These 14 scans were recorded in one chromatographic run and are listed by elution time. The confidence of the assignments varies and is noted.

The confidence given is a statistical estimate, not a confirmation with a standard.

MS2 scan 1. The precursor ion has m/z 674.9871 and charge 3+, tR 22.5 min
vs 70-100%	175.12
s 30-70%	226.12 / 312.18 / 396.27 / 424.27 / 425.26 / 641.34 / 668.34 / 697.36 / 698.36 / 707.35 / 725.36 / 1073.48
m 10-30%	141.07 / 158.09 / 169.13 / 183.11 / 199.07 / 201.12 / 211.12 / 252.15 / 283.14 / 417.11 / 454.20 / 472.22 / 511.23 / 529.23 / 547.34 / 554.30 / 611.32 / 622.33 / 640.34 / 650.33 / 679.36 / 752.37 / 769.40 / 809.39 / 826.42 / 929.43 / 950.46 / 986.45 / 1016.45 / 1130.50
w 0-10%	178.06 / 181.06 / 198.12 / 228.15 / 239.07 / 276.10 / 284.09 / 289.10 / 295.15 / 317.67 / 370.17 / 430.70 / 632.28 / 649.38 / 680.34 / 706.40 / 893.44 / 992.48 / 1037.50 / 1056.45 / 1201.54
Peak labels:
y1	175.12
y2	312.18
y3	425.26
y4	554.30
y5	641.34
y6	769.40
y7	929.43
y8	1016.45
y9	1073.48
y10	1201.54
b4	529.23
b6	725.36
b8	950.46
y1-NH3	158.09
y2-NH3	295.15
y6-NH3	752.37
y9-NH3	1056.45
b2-H2O	284.09
b4-H2O	511.23
b6-H2O	707.35
a6	697.36
internal PQ-CO	198.12
internal PQ	226.12
internal AR	228.15
internal PQG	283.14
internal C[Carbamidomethyl]Q	289.10
internal PQGS	370.17
internal ARPV	424.27
Leading candidate: [Carbamidomethyl]-EDARPVPQGSC[Carbamidomethyl]QSELHR, 55%; else ED[Carbamidomethyl]ARPVPQGSC[Carbamidomethyl]QSELHR, 10%; else E[Carbamidomethyl]DARPVPQGSC[Carbamidomethyl]QSELHR, 5%; else other, 30%

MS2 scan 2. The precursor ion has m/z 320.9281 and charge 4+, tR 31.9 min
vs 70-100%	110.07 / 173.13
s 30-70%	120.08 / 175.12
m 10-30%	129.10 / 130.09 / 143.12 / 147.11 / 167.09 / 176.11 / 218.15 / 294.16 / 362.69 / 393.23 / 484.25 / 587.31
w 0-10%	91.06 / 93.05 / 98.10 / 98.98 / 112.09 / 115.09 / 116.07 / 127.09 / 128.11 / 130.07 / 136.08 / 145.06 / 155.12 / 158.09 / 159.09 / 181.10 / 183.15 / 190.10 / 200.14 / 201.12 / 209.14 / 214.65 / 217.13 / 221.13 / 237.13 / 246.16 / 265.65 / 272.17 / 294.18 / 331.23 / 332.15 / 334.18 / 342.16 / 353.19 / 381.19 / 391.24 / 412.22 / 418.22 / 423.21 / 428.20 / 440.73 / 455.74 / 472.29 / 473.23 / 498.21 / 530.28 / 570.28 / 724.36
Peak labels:
y1	175.12
y2	246.16
y3	393.23
y4	587.31
y4++	294.16
y5	724.36
y5++	362.69
y6++	412.22
y7++	440.73
y8++	484.25
b2	201.12
y1-NH3	158.09
y4-NH3	570.28
a2	173.13
internal SG	145.06
internal VH-CO	209.14
internal VH	237.13
internal HH[Carbamidomethyl]	332.15
internal H[Carbamidomethyl]F	342.16
internal SGVH	381.19
imm. H	110.07
imm. R-NH3	112.09
imm. F	120.08
Leading candidate: ISLSGVHH[Carbamidomethyl]FAR, 70%; else other, 30%

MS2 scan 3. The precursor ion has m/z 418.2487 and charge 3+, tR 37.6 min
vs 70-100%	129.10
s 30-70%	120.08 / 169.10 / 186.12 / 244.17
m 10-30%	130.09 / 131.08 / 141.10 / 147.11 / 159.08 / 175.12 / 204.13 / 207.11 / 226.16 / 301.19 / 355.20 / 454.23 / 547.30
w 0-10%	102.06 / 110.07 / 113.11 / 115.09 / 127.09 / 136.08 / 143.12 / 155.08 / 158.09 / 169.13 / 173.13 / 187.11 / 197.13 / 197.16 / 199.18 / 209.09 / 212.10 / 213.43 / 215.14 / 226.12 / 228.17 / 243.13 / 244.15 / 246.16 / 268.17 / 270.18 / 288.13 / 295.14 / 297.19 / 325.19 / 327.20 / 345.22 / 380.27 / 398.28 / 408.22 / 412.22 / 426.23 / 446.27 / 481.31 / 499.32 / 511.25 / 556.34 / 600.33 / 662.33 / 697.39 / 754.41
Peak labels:
y1	147.11
y2	244.17
y3++	187.11
y6	600.33
y7	697.39
b2	159.08
b5	556.34
b6++	327.20
y1-H2O	129.10
y1-NH3	130.09
y2-H2O	226.16
y3-H2O	355.20
b4-NH3	426.23
a2	131.08
imm. E	102.06
Leading candidate: TGVK[Carbamidomethyl]LPGGLEPK, 30%; else TGVKLPGGLE[Carbamidomethyl]PK, 25%; else [Carbamidomethyl]-TGVKLPGGLEPK, 15%; else other, 30%

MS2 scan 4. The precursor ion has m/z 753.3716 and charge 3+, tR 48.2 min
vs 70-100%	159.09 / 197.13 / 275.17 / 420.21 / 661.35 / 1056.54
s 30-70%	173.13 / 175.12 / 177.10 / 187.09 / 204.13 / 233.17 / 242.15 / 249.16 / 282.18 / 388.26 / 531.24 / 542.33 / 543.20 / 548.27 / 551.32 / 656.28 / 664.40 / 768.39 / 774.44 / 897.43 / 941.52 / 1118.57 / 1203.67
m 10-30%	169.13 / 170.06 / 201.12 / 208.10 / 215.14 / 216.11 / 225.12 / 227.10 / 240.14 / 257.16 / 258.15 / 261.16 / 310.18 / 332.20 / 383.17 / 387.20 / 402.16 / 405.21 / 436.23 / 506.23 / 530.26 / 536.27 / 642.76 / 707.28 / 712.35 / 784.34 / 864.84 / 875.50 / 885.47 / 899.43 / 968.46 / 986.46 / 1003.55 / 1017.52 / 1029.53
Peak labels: nothing assigned
Leading candidate: unassigned

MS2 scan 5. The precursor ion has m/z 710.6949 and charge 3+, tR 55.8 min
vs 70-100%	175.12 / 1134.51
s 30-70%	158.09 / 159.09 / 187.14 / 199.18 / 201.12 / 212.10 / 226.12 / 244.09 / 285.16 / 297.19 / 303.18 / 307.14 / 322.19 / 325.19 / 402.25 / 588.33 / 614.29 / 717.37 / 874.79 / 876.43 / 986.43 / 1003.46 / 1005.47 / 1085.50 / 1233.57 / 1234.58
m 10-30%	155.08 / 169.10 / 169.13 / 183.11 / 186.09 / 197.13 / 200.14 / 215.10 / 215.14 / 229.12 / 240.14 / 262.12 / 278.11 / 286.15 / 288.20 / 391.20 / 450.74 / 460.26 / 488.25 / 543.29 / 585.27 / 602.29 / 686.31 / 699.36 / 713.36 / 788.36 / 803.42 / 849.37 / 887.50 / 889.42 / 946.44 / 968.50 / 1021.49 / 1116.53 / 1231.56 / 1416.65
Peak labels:
y1	175.12
y2	303.18
y3	402.25
y4	588.33
y5	717.37
y6	889.42
y7	1003.46
y8	1116.53
y9	1231.56
y11	1416.65
y1-NH3	158.09
y2-NH3	286.15
y5-H2O	699.36
y7-NH3	986.43
a2	199.18
internal PGG	212.10
internal IPGG	325.19
internal IYN	391.20
internal PGGIY	488.25
internal PGGIYN	602.29
imm. W	159.09
Leading candidate: IIPGGIYNADLND[Carbamidomethyl]EWVQR, 75%; else other, 25%

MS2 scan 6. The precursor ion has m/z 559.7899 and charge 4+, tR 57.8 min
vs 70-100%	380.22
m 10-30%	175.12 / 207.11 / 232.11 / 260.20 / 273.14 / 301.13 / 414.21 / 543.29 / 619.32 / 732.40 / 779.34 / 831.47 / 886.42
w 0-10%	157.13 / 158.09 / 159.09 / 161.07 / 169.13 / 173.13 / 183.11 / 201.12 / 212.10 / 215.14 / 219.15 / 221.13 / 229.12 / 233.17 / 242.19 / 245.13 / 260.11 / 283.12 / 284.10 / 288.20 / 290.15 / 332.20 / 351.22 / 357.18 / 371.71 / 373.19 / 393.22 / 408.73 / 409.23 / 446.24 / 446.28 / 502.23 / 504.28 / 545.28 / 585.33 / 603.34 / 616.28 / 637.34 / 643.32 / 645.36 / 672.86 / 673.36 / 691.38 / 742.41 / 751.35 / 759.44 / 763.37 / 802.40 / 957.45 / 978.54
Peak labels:
y1	175.12
y3	409.23
y6	759.44
y6++	380.22
y9++	545.28
y11++	637.34
y12++	672.86
b2	260.11
b3	373.19
b4	502.23
b5	616.28
b6	779.34
y1-NH3	158.09
y5-NH3	645.36
y6-NH3	742.41
y6-NH3++	371.71
a1	161.07
a2	232.11
a6	751.35
internal PPR	351.22
internal LEN	357.18
internal PPRPH	585.33
y12++ M+1	673.36
Leading candidate: [Carbamidomethyl]-MALENYLAALQSDPPRPHR, 70%; else other, 30%

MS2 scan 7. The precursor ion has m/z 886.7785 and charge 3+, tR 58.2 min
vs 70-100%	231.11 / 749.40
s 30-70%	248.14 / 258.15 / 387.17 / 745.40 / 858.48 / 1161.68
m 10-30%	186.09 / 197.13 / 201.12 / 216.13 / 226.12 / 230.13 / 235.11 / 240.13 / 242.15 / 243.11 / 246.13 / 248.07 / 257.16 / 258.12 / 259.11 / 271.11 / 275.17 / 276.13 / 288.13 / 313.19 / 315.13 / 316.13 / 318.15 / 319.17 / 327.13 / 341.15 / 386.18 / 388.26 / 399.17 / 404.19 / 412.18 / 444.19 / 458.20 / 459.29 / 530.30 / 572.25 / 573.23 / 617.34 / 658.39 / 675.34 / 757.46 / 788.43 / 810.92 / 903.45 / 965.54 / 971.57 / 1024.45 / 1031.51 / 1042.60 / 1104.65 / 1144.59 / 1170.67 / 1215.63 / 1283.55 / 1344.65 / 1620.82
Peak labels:
y2	275.17
y3	388.26
y4	459.29
y6	658.39
y7	757.46
y10	1161.68
y14++	810.92
b2	276.13
b3	404.19
y2-H2O	257.16
y2-NH3	258.15
b2-H2O	258.12
b2-NH3	259.11
b3-H2O	386.18
b3-NH3	387.17
b4-NH3	458.20
b5-H2O	572.25
b5-NH3	573.23
a2	248.14
internal QAL	313.19
internal QAD	315.13
Leading candidate: QFQADFTSLSDQEPLH[Carbamidomethyl]VAQALQK, 20%; else QFQADFTSLSD[Carbamidomethyl]QEPLHVAQALQK, 10%; else QFQADFTSLSDQE[Carbamidomethyl]PLHVAQALQK, 5%; else other, 65%

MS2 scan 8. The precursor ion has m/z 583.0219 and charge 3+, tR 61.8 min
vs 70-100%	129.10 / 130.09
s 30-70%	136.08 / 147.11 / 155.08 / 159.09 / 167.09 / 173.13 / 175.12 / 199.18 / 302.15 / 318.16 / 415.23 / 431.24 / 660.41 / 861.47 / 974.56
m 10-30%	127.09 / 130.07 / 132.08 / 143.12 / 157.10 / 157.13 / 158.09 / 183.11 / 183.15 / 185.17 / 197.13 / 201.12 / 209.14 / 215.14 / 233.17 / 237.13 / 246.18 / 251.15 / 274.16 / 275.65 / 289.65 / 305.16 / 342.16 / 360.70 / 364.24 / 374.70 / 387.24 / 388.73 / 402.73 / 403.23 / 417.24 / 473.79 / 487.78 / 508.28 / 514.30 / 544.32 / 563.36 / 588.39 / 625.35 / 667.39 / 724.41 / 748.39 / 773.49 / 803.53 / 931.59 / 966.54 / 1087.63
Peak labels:
y1	147.11
y2	246.18
y5	563.36
y6	660.41
y7	773.49
b3	364.24
b6++	402.73
b7	861.47
b7++	431.24
b8	974.56
b8++	487.78
b9	1087.63
b9++	544.32
y1-H2O	129.10
y1-NH3	130.09
a2	199.18
internal PGF	302.15
internal LPGF	415.23
internal PGFLV	514.30
Leading candidate: ILHVFH[Carbamidomethyl]GLLPGFLVK, 40%; else ILH[Carbamidomethyl]VFHGLLPGFLVK, 15%; else other, 45%

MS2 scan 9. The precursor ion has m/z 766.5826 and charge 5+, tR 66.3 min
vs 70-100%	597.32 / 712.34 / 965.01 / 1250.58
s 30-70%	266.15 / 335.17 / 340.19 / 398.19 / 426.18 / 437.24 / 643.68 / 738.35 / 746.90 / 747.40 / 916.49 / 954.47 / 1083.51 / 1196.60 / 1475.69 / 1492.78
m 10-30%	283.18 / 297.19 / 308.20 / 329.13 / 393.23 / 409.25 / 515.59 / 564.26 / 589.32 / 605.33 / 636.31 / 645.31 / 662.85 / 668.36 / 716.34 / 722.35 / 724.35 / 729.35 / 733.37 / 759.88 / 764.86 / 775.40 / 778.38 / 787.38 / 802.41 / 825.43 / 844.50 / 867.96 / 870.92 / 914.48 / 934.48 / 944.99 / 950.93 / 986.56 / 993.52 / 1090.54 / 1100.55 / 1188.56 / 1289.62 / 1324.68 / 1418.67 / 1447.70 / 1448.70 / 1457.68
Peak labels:
y3	393.23
y5	597.32
y6	712.34
y7	825.43
y8	954.47
y9	1083.51
y10	1196.60
y11	1324.68
y11++	662.85
y13	1492.78
y13++	746.90
y15++	867.96
y16++	916.49
y17++	965.01
y17+++	643.68
b10	1188.56
b11	1289.62
b11++	645.31
b12	1475.69
b12++	738.35
b15++	870.92
b16++	950.93
y14-H2O++	802.41
b11-H2O++	636.31
b12-H2O	1457.68
b12-H2O++	729.35
a12	1447.70
internal PPA	266.15
internal PAK	297.19
internal PPL	308.20
internal PAC[Carbamidomethyl]	329.13
internal PLE	340.19
internal PPAC[Carbamidomethyl]	426.18
internal PPLE	437.24
internal PPLEPA	605.33
internal PAKLEE	668.36
y13++ M+1	747.40
a12 M+1	1448.70
Leading candidate: LIDALESH[Carbamidomethyl]HDTWPPAC[Carbamidomethyl]PPLEPAKLEEIDGFFAR, 25%; else LIDALESHH[Carbamidomethyl]DTWPPAC[Carbamidomethyl]PPLEPAKLEEIDGFFAR, 25%; else LIDALE[Carbamidomethyl]SHHDTWPPAC[Carbamidomethyl]PPLEPAKLEEIDGFFAR, 5%; else LIDALESHHD[Carbamidomethyl]TWPPAC[Carbamidomethyl]PPLEPAKLEEIDGFFAR, 5%; else other, 40%

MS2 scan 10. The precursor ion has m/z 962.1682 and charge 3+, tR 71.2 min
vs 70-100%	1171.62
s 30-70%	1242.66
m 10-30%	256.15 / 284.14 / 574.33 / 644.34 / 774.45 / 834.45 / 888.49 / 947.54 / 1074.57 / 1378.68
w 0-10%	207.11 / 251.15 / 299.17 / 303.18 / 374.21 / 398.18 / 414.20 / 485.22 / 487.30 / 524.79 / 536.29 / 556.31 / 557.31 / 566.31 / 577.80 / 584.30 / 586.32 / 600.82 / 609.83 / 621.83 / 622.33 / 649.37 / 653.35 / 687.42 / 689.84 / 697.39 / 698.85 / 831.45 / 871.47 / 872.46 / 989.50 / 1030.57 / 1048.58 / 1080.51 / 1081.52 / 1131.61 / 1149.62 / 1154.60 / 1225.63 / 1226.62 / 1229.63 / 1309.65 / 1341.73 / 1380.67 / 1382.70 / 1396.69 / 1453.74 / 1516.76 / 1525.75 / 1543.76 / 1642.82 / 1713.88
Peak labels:
y2	303.18
y3	374.21
y4	487.30
y5	574.33
y6	687.42
y7	774.45
y8	888.49
y9	1074.57
y10	1171.62
y10++	586.32
y11	1242.66
y11++	621.83
y12	1341.73
b2	299.17
b3	414.20
b5	584.30
b6	697.39
b7	834.45
b8	947.54
b9	1048.58
b9++	524.79
b10	1149.62
b11	1309.65
b12	1396.69
b12++	698.85
b13	1543.76
b14	1642.82
b15	1713.88
y5-NH3	557.31
y8-NH3	871.47
y10-NH3	1154.60
y10-NH3++	577.80
y11-NH3	1225.63
b9-H2O	1030.57
b10-H2O	1131.61
b10-H2O++	566.31
b12-H2O	1378.68
b12-H2O++	689.84
b13-H2O	1525.75
a5	556.31
internal LH	251.15
internal PW-CO	256.15
internal PW	284.14
internal PWN	398.18
internal PWNS	485.22
y11++ M+1	622.33
Leading candidate: [Carbamidomethyl]-LQDGLLHITTC[Carbamidomethyl]SFVAPWNSLSLAQR, 70%; else other, 30%

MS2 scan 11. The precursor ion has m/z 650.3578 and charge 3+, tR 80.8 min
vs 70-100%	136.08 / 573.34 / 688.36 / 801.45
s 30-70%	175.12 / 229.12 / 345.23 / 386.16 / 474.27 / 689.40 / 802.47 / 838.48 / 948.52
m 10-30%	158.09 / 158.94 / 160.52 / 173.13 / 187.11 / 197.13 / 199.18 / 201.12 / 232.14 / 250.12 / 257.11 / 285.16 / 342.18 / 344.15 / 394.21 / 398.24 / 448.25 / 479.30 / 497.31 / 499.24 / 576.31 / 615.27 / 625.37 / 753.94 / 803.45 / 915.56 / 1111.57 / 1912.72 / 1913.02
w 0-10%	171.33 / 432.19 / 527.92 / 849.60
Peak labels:
y1	175.12
y2	232.14
y3	345.23
y4	474.27
y5	573.34
y6	688.36
y7	801.45
y8	948.52
y9	1111.57
b2	285.16
b3	398.24
b4	497.31
b6	625.37
b8	838.48
y1-NH3	158.09
b4-H2O	479.30
internal LD-CO	201.12
internal LD	229.12
internal AGVN	342.18
internal DVE	344.15
imm. Y	136.08
Leading candidate: [Formyl]-KQIVAGVNYFLDVELGR, 85%; else other, 15%

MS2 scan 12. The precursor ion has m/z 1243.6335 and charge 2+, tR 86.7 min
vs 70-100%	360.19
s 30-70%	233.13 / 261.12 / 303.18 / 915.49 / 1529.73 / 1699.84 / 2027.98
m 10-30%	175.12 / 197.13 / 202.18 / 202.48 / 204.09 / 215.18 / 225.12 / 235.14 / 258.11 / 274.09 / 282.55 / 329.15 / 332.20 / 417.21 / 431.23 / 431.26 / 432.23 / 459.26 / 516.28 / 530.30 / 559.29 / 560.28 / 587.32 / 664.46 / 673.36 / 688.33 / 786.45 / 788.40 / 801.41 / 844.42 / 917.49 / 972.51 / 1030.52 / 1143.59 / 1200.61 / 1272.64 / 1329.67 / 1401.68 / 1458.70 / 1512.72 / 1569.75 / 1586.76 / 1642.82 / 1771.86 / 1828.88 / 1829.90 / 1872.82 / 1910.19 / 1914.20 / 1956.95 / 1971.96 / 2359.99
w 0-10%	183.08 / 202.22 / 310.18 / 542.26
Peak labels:
y1	175.12
y2	303.18
y3	432.23
y4	560.28
y5	673.36
y6	786.45
y7	915.49
y8	1030.52
y9	1143.59
y10	1272.64
y11	1401.68
y12	1529.73
y13	1642.82
y14	1828.88
y15	1956.95
y16	2027.98
b2	197.13
b3	360.19
b4	459.26
b5	530.30
b7	844.42
y4-H2O	542.26
y12-NH3	1512.72
a3	332.20
a4	431.26
internal PY-CO	233.13
internal QE	258.11
internal PY	261.12
internal PYVA	431.23
internal PYVAQ	559.29
Leading candidate: VPYVAQE[Carbamidomethyl]IQEEIDELLQEQR, 65%; else other, 35%

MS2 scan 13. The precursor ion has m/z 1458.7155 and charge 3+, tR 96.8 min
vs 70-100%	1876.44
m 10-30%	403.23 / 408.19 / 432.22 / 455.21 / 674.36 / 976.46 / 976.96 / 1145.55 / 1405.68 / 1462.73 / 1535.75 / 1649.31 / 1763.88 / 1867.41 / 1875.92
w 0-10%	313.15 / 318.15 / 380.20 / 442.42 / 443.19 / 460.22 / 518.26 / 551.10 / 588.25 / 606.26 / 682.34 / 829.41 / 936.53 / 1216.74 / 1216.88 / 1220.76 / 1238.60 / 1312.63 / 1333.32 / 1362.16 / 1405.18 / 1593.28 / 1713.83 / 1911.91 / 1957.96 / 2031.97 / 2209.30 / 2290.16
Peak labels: nothing assigned
Leading candidate: no reliable match

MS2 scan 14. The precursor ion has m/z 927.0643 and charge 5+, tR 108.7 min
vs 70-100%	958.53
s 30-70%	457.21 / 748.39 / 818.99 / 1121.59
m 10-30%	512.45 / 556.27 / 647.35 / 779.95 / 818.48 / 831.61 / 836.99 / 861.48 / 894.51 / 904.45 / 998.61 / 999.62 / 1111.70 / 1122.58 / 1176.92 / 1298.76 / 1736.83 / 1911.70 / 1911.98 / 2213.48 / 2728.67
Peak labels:
y6	647.35
y7	748.39
y8	861.48
y9	958.53
y10	1121.59
Leading candidate: GNVLFTVENTDPEC[Carbamidomethyl]YWLTNWIETILVQSWYPITVATNSR at M+1, 50%; else other, 50%

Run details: Organism: Homo sapiens. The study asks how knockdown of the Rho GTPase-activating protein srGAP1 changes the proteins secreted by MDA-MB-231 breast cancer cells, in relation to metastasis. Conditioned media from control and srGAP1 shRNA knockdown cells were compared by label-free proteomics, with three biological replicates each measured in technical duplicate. The digestion used trypsin. Spectra from Q Exactive HF.